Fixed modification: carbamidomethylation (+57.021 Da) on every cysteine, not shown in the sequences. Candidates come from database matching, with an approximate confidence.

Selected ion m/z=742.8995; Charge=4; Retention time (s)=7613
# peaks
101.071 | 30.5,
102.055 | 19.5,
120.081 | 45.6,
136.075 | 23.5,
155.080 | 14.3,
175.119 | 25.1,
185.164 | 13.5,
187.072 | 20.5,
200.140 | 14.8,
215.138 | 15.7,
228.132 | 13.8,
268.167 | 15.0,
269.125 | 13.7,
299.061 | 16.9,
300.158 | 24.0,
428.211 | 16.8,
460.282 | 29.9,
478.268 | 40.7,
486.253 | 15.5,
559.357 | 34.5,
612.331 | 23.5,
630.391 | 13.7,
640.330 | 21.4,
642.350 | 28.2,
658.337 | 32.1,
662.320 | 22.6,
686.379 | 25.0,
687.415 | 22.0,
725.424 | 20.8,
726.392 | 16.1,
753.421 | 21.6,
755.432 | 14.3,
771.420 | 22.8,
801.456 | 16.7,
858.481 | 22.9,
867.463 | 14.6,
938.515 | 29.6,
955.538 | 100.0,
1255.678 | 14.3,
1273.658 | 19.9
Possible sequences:
1. LTAAETALIEAFNQQIGELPGNGAVTALR (confidence 90%)
Mods: none | Calculated monoisotopic mass: 2967.5665 Da | Precursor mass error: +0.8 ppm | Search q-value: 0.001 | Precursor neutral mass: 2967.569 Da | Order not fixed by the main ion series: L1-T2, A3-E5, T6-A7, I9-L19, T26-L28
Peaks accounted for:
175.12 y1
460.28 y4
559.36 y5
630.39 y6
687.42 y7
801.46 y8
858.48 y9
955.54 y10
478.27 y10++
215.14 b2
486.25 b5
658.34 b7
771.42 b8
938.52 y10-NH3
268.17 b3-H2O
640.33 b7-H2O
753.42 b8-H2O
155.08 internal-PG
187.07 internal-GE
228.13 internal-GAV
269.13 internal-PGN
428.21 internal-QIGE
101.07 Imm-Q
102.06 Imm-E
120.08 Imm-F

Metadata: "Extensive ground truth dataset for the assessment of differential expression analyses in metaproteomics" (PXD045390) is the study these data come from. The protease used was trypsin. The fragmentation method was HCD, and the measurements were made on Orbitrap Exploris 480.